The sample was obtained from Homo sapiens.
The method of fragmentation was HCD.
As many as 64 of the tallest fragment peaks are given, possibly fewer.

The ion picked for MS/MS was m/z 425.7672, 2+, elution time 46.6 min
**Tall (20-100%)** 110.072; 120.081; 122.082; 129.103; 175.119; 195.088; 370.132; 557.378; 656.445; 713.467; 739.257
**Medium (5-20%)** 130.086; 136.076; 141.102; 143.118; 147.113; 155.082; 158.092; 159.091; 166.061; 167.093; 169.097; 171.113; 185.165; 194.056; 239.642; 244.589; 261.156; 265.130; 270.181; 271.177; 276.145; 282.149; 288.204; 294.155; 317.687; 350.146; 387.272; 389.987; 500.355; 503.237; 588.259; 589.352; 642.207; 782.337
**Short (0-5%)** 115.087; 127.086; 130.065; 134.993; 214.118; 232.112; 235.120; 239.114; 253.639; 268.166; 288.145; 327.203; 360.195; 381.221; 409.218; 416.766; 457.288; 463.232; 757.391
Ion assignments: y1 +R = 175.119; y2 +L = 288.204; y3 +V = 387.272; y4 +L = 500.355; y5 +G = 557.378; y6 +V = 656.445; y7 +G = 713.467; b2 +HG = 195.088; b3 +V = 294.155; y1-17 = 158.092; y2-17 = 271.177; b3-18 = 276.145; a2 = 167.093; precursor-18(2+) = 416.766; GL-28 internal = 143.118; GL internal = 171.113; GVG internal = 214.118; VGL internal = 270.181; GVGL internal = 327.203; Imm-H = 110.072
Best match: HGVGLVLR
Confidence: 99%
Alternative assignments: -
Modifications: none | Formula: C38H67N13O9 | Precursor mass error: +1.6 ppm | Matched intensity: 52% | Bonds covered: 7 of 7 | Precursor neutral mass: 849.520 Da